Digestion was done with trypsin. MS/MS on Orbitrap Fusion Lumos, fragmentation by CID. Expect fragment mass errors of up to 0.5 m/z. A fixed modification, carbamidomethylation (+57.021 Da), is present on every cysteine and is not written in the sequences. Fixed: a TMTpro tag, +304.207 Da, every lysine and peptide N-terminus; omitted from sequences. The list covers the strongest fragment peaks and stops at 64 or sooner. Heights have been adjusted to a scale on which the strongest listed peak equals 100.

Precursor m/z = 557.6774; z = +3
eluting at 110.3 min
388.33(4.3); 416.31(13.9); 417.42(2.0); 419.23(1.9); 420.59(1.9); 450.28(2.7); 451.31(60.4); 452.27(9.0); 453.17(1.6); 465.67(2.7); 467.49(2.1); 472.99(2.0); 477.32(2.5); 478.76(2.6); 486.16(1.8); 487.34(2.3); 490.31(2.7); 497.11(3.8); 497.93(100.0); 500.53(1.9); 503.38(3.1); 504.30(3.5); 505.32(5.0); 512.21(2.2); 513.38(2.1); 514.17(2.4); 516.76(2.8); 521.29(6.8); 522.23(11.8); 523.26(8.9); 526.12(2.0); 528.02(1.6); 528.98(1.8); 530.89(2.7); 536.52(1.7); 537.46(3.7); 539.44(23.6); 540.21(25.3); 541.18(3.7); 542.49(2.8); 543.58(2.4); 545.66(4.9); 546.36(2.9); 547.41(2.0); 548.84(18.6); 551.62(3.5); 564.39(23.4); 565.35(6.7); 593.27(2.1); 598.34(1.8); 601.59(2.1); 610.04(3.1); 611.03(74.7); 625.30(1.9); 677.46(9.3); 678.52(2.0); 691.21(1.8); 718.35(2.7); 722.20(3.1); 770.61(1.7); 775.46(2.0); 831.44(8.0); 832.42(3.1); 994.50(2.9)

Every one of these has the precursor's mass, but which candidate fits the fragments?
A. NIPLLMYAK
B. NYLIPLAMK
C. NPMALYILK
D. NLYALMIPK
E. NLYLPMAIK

C, peptide NPMALYILK. Tally of matched b and y ions: 4 for A, 3 for B, 10 for C, 4 for D and 3 for E.

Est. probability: 99%
Identified fragments: b5^2 at 416.31; y1 at 451.31; y1+i at 452.27; y5^2 at 477.32; b6^2 at 497.93; y2 at 564.39; y2+i at 565.35; b8^2 at 611.03; y3 at 677.46; y3+i at 678.52; b4 at 718.35; b5 at 831.44; b5+i at 832.42; b6 at 994.50